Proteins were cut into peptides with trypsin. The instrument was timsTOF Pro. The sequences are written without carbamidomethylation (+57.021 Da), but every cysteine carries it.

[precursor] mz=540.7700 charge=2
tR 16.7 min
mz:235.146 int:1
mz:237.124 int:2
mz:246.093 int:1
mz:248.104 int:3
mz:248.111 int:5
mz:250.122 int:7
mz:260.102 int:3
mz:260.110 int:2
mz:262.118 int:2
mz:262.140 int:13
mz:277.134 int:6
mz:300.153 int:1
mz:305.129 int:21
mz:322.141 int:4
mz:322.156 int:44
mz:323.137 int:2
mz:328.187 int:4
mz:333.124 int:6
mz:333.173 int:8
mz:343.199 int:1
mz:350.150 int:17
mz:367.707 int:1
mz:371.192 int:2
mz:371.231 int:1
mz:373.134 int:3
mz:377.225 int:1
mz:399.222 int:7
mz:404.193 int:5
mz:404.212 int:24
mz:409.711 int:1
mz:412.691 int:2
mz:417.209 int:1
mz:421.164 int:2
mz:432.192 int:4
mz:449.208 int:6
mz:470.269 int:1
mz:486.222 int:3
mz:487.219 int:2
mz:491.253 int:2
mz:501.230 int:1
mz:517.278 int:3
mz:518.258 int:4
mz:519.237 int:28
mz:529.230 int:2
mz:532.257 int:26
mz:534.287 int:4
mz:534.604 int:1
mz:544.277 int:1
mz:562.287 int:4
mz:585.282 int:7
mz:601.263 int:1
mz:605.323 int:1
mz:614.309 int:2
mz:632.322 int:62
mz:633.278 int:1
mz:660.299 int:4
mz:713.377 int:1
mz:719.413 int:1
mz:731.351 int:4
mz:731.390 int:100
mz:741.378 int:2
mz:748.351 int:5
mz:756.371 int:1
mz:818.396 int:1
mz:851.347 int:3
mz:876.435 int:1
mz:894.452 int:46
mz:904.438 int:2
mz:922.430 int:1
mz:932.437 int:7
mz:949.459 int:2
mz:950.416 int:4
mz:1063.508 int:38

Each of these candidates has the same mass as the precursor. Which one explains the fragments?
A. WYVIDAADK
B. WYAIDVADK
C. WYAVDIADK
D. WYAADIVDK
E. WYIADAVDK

Answer A: WYVIDAADK.

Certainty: almost certain
Peak labels:
262.140  y2
300.153  internal IDA
322.156  a2
328.187  internal VID
333.173  y3
350.150  b2
371.192  internal IDAA
373.134  internal DAAD
399.222  internal VIDA
404.212  y4
501.230  y5-H2O
519.237  y5
532.257  precursor-NH3^2
614.309  y6-H2O
632.322  y6
713.377  y7-H2O
731.390  y7
876.435  y8-H2O
894.452  y8